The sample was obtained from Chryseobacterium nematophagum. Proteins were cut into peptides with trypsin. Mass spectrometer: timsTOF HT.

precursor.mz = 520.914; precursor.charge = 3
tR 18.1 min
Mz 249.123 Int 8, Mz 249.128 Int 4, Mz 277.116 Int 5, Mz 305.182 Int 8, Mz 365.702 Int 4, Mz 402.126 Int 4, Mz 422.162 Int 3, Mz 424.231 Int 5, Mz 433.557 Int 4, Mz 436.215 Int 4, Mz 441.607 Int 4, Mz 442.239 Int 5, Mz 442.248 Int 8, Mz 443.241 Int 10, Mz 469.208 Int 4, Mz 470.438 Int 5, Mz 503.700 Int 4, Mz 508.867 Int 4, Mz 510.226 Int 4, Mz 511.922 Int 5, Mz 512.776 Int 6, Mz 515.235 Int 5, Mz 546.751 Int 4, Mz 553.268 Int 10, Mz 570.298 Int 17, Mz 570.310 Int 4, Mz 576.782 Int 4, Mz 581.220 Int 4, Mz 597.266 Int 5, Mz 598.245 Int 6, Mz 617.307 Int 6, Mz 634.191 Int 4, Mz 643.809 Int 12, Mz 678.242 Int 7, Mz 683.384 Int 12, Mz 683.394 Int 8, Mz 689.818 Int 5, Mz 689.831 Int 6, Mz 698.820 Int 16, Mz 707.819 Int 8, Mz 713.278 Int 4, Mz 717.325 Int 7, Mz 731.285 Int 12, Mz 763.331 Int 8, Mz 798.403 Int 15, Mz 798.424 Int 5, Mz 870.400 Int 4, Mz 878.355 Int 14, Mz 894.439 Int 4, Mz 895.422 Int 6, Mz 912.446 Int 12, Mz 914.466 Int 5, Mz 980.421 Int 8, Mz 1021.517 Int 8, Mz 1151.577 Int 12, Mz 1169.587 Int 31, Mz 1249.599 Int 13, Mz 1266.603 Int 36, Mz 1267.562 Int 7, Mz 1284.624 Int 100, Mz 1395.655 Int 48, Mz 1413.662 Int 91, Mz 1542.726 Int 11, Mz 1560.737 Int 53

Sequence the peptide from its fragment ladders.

In neutral form, the 3+ precursor at m/z 520.914 has a mass of 1559.720 Da.

In the y series, reading runs from the C-terminus and begins at water plus a proton (19.018):
y 305.182: +286.164 = residues left unassigned
y 442.239: +137.057 = H
y 570.298: +128.059 = Q
y 683.384: +113.086 = L/I
y 798.403: +115.019 = D
y 912.446: +114.043 = N
y 1169.587: +257.141 = a gap (could be E + K, or R + T, in either order)
y 1284.624: +115.037 = D
y 1413.662: +129.038 = E
Last y -> MH+ (whole peptide): 147.07 = F

b ladder, read from the N-terminal end, beginning with a proton (1.007):
b2 277.116: +276.109 = a gap (could be E + F, in either order)
b 763.331: +486.215 = residues left unassigned
b 878.355: +115.024 = D

Partial sequence: FED<gap 257.141>NDLQH<gap 286.164>. Leu and Ile weigh the same, so both are written L.

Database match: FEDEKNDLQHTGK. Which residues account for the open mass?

EK accounts for the 257.141 gap (calc. 257.138).
TGK accounts for the 286.164 gap (calc. 286.164).
Calculated mass 1559.722 Da; observed 1559.720 Da.

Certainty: high, 99%
Assigned peaks: y3+ (305.182); y4+ (442.239); y5+ (570.298); y6+ (683.384); y7+ (798.403); y8+ (912.446); y10+ (1169.587); y11+ (1284.624); y12+ (1413.662); b2+ (277.116); b6+ (763.331); b7+ (878.355); b12++ (707.819); y4-H2O+ (424.231); y5-NH3+ (553.268); y8-H2O+ (894.439); y8-NH3+ (895.422); y10-H2O+ (1151.577); y10-NH3++ (576.782); y11-H2O+ (1266.603); y12-H2O+ (1395.655); b12-H2O++ (698.820); a2+ (249.123); precursor-NH3+++ (515.235); precursor+ (1560.737)